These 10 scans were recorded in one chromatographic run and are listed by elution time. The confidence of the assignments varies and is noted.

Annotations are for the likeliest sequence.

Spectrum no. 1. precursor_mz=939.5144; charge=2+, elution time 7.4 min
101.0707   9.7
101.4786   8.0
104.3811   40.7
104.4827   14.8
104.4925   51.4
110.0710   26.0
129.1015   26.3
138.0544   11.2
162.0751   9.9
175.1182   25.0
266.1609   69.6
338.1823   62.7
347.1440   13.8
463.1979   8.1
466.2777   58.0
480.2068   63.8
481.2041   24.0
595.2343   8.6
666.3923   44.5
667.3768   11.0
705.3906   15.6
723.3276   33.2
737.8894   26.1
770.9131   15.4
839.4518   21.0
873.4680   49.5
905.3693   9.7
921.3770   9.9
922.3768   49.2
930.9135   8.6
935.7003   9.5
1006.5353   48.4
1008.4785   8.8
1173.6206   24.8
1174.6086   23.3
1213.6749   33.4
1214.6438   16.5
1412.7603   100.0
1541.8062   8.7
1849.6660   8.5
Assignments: 1173.62 [y13] | 1412.76 [y16] | 770.91 [y17^2] | 839.45 [y18^2] | 338.18 [b3] | 466.28 [b4] | 705.39 [b7] | 1214.64 [b13] | 129.10 [y1-H2O] | 110.07 [H immonium]
Shortlist: {"TVHKPAAPVAGANSASSGKK": "90%"}

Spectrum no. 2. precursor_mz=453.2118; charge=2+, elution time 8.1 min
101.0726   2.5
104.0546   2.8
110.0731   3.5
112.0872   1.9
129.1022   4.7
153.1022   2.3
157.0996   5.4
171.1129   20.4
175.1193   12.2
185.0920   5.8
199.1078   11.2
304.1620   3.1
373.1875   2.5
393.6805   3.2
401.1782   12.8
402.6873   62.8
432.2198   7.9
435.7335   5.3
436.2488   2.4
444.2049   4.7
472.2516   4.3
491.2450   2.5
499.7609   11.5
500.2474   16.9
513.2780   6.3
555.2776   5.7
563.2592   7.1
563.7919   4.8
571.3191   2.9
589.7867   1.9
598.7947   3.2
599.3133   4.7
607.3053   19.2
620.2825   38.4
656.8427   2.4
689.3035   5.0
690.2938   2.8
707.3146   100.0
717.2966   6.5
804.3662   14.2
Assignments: 175.12 [y1] | 304.16 [y2] | 432.22 [y3] | 563.26 [y4] | 620.28 [y5] | 707.31 [y6] | 804.37 [y7] | 402.69 [y7^2] | 199.11 [b2] | 689.30 [y6-H2O] | 690.29 [y6-NH3] | 393.68 [y7-H2O^2] | 171.11 [a2] | 444.20 [parent-H2O^2] | 185.09 [PS internal] | 104.05 [M immonium] | 112.09 [R-NH3 immonium]
Shortlist: {"TPSGMQER": "99%"}
Probably mixed in: RDEVVSQQNSRPSGPR (4+, m/z 453.73): 401.18 [b3] | 500.25 [b4] | 513.28 [y5] | 599.31 [b5]

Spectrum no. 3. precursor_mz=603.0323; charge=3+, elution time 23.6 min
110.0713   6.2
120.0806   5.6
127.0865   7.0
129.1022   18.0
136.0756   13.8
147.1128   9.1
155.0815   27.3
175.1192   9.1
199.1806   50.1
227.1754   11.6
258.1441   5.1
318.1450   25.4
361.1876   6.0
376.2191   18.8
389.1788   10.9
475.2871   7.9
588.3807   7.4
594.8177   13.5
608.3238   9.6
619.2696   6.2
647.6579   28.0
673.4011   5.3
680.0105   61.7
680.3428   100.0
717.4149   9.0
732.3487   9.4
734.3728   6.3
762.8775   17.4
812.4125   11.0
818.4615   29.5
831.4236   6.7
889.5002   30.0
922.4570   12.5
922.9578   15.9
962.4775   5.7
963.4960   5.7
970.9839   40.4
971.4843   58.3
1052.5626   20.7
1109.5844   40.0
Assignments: 175.12 [y1] | 673.40 [y6]
Shortlist: {"ALVKGEVPVGAIVVKDGR": "60%", "LGIHARPAAQFVKLASK": "10%"}
The fragments do not clearly separate these candidates.

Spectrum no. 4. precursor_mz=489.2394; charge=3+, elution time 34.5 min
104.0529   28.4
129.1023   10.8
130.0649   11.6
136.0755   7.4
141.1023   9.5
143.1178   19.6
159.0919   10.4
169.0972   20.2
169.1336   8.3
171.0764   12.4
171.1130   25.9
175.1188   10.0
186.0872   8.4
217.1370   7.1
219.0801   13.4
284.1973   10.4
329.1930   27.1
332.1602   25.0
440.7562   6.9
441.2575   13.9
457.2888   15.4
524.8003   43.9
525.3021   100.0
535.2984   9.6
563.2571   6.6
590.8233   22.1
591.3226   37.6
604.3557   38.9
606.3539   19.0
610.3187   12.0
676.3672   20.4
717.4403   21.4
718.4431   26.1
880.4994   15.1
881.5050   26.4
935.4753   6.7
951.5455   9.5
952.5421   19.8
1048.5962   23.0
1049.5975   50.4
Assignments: 175.12 [y1] | 563.26 [y4] | 935.48 [y7] | 610.32 [y10^2] | 219.08 [a2] | 104.05 [M immonium]
Shortlist: {"DMGQVMKLMQER": "90%"}
Probably mixed in: IGIMPAYIFKPGR (3+, m/z 488.28): 171.11 [b2] | 284.20 [b3] | 329.19 [y3] | 457.29 [y4] | 604.36 [y5] | 717.44 [y6] | 880.50 [y7] | 951.55 [y8] | 1048.60 [y9]

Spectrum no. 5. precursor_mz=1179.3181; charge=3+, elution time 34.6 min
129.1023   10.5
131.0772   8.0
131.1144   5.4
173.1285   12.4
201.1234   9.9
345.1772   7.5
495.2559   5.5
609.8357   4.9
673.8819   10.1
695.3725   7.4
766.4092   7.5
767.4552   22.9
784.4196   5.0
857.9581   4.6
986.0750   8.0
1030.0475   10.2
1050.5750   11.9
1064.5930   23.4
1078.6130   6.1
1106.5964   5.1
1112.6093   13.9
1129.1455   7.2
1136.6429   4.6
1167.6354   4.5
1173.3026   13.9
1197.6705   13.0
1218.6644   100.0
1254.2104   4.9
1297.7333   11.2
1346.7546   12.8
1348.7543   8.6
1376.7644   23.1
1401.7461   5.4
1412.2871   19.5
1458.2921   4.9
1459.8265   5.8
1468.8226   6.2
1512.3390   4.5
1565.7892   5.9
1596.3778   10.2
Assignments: 767.46 [y6] | 1050.58 [y9] | 1218.66 [y11] | 609.84 [y11^2] | 1346.75 [y12] | 673.88 [y12^2] | 986.08 [y18^2] | 1078.61 [y20^2] | 1129.15 [y21^2] | 1197.67 [y22^2] | 1254.21 [y23^2] | 1297.73 [y24^2] | 1376.76 [y26^2] | 1412.29 [y27^2] | 1468.82 [y28^2] | 1512.34 [y29^2] | 1596.38 [y31^2] | 1112.61 [y33^3] | 201.12 [b2] | 345.18 [b4] | 784.42 [b9] | 1565.79 [b17] | 495.26 [b6-H2O] | 695.37 [b8-H2O] | 766.41 [b9-H2O] | 1030.05 [b22-H2O^2] | 173.13 [a2] | 1173.30 [parent-H2O^3]
Shortlist: {"TVGSPASLAGTSLHTGQPVTLTLKPAPADFGIKFR": "99%"}

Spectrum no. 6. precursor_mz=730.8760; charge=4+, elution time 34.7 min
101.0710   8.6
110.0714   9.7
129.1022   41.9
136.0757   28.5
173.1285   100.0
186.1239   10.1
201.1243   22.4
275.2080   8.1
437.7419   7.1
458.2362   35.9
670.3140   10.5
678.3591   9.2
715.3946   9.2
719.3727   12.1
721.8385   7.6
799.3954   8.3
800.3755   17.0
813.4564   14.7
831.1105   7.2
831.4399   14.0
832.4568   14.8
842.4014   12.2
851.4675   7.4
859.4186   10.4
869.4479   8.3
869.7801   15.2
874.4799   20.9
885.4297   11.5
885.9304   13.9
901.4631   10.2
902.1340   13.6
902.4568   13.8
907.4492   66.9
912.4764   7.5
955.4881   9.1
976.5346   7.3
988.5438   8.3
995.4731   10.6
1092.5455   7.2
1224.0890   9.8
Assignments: 458.24 [y4] | 670.31 [y6] | 842.40 [y8] | 955.49 [y9] | 1092.55 [y10] | 800.38 [y15^2] | 885.43 [y17^2] | 995.47 [y19^2] | 719.37 [b7] | 832.46 [b8] | 988.54 [b10] | 101.07 [a2] | 110.07 [H immonium] | 136.08 [Y immonium] | 885.93 [y17^2 iso1]
Shortlist: {"GAKIYGELVGYGISADAYHLTAPDPEGR": "90%"}

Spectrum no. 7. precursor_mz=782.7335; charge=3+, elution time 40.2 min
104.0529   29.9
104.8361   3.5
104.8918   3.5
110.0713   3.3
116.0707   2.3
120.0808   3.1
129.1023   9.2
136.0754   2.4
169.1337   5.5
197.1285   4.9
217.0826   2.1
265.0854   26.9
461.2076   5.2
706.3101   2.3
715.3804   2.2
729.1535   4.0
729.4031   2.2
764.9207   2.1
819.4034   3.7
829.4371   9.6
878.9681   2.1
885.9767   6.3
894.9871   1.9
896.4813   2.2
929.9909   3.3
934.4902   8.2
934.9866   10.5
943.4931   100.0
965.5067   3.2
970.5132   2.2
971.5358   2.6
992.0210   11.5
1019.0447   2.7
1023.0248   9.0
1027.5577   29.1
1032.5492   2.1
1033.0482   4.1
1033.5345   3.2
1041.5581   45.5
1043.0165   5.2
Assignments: 265.09 [y2] | 461.21 [y4] | 706.31 [b5] | 819.40 [b6] | 715.38 [b11^2] | 764.92 [b12^2] | 829.44 [b13^2] | 885.98 [b14^2] | 943.49 [b15^2] | 992.02 [b16^2] | 1041.56 [b17^2] | 934.49 [b15-H2O^2] | 934.99 [b15-NH3^2] | 1032.55 [b17-H2O^2] | 1033.05 [b17-NH3^2] | 169.13 [PV-CO internal] | 197.13 [PV internal] | 104.05 [M immonium] | 136.08 [Y immonium]
Shortlist: {"ERQEYILNNLRVELDPVMD": "99%"}

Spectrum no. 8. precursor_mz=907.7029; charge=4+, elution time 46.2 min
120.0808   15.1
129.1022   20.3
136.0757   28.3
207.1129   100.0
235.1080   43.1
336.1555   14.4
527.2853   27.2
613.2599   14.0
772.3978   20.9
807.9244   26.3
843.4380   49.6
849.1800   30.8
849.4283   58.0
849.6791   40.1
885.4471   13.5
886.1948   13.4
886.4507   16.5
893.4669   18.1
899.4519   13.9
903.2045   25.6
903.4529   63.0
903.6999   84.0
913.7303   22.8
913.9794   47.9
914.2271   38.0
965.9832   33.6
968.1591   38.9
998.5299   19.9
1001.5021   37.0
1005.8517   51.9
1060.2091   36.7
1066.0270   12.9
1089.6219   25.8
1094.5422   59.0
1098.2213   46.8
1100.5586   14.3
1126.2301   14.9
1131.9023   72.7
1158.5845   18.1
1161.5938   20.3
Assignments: 527.29 [y8^2] | 772.40 [y12^2] | 807.92 [y13^2] | 843.44 [y14^2] | 965.98 [y16^2] | 1001.50 [y17^2] | 1066.03 [y18^2] | 1094.54 [y19^2] | 1158.58 [y20^2] | 968.16 [y25^3] | 1005.85 [y26^3] | 1060.21 [y27^3] | 1098.22 [y28^3] | 1131.90 [y29^3] | 849.18 [y29^4] | 235.11 [b2] | 336.16 [b3] | 613.26 [b5] | 1100.56 [b9] | 849.43 [b15^2] | 207.11 [a2] | 903.20 [parent-H2O^4] | 903.45 [parent-NH3^4] | 120.08 [F immonium] | 136.08 [Y immonium] | 903.70 [parent-NH3^4 iso1]
Shortlist: {"SFTNYIARFPDKGEANMAAVLYDRAFNYLNR": "99%"}

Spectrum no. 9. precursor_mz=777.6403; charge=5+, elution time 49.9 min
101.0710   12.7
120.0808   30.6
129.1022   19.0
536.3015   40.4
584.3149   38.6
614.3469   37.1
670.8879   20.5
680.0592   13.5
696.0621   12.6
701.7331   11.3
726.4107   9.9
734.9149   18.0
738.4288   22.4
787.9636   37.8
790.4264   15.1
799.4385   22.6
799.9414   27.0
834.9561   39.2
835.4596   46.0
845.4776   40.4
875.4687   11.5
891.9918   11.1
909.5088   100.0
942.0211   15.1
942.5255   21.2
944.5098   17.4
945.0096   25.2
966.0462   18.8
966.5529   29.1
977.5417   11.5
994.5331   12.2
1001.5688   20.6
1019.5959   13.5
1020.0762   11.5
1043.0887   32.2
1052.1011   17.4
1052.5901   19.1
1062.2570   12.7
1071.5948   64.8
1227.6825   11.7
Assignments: 584.31 [y6] | 875.47 [y8] | 1071.59 [y10] | 536.30 [y10^2] | 1227.68 [y12] | 614.35 [y12^2] | 670.89 [y13^2] | 734.91 [y14^2] | 799.44 [y15^2] | 834.96 [y16^2] | 942.02 [y18^2] | 977.54 [y19^2] | 738.43 [b14^2] | 787.96 [b15^2] | 845.48 [b16^2] | 909.51 [b17^2] | 966.05 [b18^2] | 1001.57 [b19^2] | 701.73 [b20^3] | 726.41 [y14-NH3^2] | 790.43 [y15-H2O^2] | 1043.09 [b20-H2O^2] | 101.07 [Q immonium] | 799.94 [y15^2 iso1] | 835.46 [y16^2 iso1] | 942.53 [y18^2 iso1] | 966.55 [b18^2 iso1]
Shortlist: {"RPLLVACDLVRPAAVDQLATLAEQIGVPVYKPAPGSR": "90%"}

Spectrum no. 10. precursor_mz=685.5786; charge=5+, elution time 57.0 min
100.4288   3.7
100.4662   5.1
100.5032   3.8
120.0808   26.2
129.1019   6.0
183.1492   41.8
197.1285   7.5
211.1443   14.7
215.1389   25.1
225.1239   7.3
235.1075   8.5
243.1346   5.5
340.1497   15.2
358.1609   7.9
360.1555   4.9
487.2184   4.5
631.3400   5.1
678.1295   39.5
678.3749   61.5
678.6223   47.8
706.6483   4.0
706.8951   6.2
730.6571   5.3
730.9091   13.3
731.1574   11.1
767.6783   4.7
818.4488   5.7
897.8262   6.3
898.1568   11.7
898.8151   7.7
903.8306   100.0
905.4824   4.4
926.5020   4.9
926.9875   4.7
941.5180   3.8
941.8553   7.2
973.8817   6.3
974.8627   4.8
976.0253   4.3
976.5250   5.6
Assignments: 631.34 [y6] | 903.83 [y25^3] | 941.52 [y26^3] | 973.88 [y27^3] | 243.13 [b2] | 358.16 [b3] | 129.10 [y1-H2O] | 225.12 [b2-H2O] | 340.15 [b3-H2O] | 487.22 [b4-H2O] | 215.14 [a2] | 360.16 [DFP internal] | 120.08 [F immonium] | 941.86 [y26^3 iso1]
Shortlist: {"EIDFPIPGNDDAVRSIRLILDCIVKAINEGK": "60%"}

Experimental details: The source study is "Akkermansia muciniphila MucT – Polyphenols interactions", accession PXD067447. organism=Akkermansia muciniphila ATCC BAA-835. Protease: trypsin. For these measurements the instrument was Orbitrap Exploris 480 and fragmentation was done by HCD.